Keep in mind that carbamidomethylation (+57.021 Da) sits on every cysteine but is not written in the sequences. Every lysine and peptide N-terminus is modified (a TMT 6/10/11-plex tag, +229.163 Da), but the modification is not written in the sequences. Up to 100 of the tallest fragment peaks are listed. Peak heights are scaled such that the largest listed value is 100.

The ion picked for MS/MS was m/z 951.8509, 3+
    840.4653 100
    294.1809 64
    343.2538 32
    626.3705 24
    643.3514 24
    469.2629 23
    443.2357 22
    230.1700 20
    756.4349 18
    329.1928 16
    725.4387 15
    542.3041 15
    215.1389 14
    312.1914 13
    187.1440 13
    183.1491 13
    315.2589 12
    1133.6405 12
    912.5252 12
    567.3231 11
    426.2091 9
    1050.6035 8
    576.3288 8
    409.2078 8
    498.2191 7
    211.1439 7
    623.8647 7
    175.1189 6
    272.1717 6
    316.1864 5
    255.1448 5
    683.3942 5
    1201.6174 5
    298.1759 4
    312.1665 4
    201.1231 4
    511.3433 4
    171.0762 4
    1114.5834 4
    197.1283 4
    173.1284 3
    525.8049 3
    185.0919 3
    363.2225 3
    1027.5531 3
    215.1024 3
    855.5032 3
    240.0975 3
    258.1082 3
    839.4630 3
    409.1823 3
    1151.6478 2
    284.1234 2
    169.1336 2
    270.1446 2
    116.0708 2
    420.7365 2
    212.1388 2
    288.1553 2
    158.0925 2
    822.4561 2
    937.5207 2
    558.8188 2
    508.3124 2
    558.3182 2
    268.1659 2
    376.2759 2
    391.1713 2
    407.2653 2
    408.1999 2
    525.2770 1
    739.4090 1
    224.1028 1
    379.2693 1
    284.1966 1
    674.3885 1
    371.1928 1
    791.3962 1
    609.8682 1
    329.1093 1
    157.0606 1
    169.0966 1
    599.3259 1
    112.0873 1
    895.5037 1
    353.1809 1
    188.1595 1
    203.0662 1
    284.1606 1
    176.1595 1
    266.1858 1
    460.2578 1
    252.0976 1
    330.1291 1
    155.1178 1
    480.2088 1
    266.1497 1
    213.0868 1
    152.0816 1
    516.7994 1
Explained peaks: 175.1189 y1 +R; 272.1717 y2 +P; 329.1928 y3 +G; 443.2357 y4 +N; 542.3041 y5 +V; 643.3514 y6 +T; 756.4349 y7 +L; 855.5032 y8 +V; 912.5252 y9 +G; 1027.5531 y10 +D; 1114.5834 y11 +S; 1201.6174 y12 +S; 343.2538 b1 +I; 511.3433 b3 +PA; 626.3705 b4 +D; 725.4387 b5 +V; 840.4653 b6 +D; 937.5207 b7 +P; 1050.6035 b8 +L; 1151.6478 b9 +T; 158.0925 y1-NH3; 255.1448 y2-NH3; 312.1665 y3-NH3; 426.2091 y4-NH3; 525.2770 y5-NH3; 739.4090 y7-NH3; 895.5037 y9-NH3; 822.4561 b6-H2O; 1133.6405 b9-H2O; 315.2589 a1; 169.0966 internal-PA; 173.1284 internal-SL-CO; 183.1491 internal-PL-CO; 185.0919 internal-DP-CO; 187.1440 internal-LT-CO; 197.1283 internal-LT-H2O; 201.1231 internal-SL; 203.0662 internal-SD; 211.1439 internal-PL; 213.0868 internal-DP; 215.1024 internal-DV; 215.1389 internal-LT; 270.1446 internal-SSL-H2O; 284.1234 internal-PAD; 288.1553 internal-SSL; 294.1809 internal-PLT-H2O; 298.1759 internal-TIT-H2O; 312.1914 internal-PLT; 316.1864 internal-TIT; 330.1291 internal-DVD; 498.2191 internal-PADVD; 112.0873 immonium R-NH3; 230.1700 tag ion
Plausible peptides:
  IPADVDPLTITSSLSSDGVLTVNGPR, 0.99
Chemical formula: C121[13C]4H210N31[15N]O43 | Precursor mass error: -0.9 ppm | Matched intensity: 81% | Bonds covered: 20 of 25 | From protein: Alpha-crystallin B chain (Cryab, P23927) | Position in protein: 124-149 | Organism: Mus musculus | Observed mass: 2852.531 Da

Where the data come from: Sample: Mus musculus. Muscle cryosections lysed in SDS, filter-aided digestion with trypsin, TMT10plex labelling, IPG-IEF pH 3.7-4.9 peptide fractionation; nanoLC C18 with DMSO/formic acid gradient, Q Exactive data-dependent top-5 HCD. Proteins were digested with trypsin. The peptide ions were fragmented by HCD; the mass spectrometer was Q Exactive.